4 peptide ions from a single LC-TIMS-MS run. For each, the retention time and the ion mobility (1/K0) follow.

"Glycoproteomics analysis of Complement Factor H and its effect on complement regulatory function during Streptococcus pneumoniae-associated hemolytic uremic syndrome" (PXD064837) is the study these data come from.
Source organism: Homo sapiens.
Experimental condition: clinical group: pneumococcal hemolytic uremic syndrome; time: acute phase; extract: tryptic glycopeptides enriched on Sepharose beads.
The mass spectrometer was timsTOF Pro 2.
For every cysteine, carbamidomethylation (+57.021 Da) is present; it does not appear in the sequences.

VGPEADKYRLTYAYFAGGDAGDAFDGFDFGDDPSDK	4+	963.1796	17.1	0.975
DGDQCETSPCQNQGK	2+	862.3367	1.8	0.966
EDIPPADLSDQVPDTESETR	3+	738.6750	11.1	0.882
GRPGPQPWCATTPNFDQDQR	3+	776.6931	11.3	0.887